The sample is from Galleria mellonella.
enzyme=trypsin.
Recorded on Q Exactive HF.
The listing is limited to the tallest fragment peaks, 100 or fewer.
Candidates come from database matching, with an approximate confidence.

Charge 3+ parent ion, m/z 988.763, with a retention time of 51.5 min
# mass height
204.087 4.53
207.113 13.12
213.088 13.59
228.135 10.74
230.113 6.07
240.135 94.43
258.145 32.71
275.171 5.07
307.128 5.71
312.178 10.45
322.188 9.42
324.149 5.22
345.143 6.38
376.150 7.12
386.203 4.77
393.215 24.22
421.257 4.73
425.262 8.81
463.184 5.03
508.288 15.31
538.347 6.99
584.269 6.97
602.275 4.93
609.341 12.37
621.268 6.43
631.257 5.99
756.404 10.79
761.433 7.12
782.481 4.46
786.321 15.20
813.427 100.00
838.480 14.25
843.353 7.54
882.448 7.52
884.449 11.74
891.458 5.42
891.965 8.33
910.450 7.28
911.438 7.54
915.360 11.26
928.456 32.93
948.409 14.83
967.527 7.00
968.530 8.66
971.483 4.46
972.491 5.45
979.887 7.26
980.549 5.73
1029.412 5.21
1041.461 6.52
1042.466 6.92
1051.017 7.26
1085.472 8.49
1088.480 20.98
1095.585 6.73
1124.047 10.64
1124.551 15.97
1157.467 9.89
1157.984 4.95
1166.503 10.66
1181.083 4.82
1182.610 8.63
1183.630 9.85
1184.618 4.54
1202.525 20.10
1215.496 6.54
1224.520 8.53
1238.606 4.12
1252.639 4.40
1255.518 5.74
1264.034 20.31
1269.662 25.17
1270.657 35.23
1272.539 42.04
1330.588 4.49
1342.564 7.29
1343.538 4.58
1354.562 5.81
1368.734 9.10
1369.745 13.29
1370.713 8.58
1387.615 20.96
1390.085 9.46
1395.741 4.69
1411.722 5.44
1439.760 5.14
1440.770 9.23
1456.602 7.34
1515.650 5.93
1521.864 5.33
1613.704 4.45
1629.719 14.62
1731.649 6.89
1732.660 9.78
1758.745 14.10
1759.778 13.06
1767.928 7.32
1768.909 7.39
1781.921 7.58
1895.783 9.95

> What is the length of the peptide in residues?
The peptide has 25 residues.

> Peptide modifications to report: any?
Yes. Present: carbamidomethylation on C17 and deamidation on N18.

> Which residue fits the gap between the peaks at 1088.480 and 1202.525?
The observed gap, 114.045, agrees with the residue mass of asparagine (N), 114.043.

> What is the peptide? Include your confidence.
VSAYPDYSWHENQGQNC(cam)N(deam)GFTSVFR
Confidence in the match: 0.99

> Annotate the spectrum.
213.088 = PD internal, 240.135 = b3-H2O, 258.145 = b3, 322.188 = y2, 324.149 = WH internal, 376.150 = YPD internal, 421.257 = y3, 463.184 = PDYS internal, 508.288 = y4, 609.341 = y5, 756.404 = y6, 786.321 = PDYSWH internal, 813.427 = y7, 910.450 = y8-H2O, 911.438 = y8-NH3, 928.456 = y8, 948.409 = y16++, 1041.461 = y17++, 1088.480 = y9, 1157.984 = y19-NH3++, 1166.503 = y19++, 1202.525 = y10, 1215.496 = y20-NH3++, 1264.034 = y21-NH3++, 1272.539 = y21++, 1330.588 = y11, 1387.615 = y12, 1515.650 = y13, 1629.719 = y14, 1758.745 = y15, 1895.783 = y16

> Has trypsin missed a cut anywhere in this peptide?
The peptide contains none.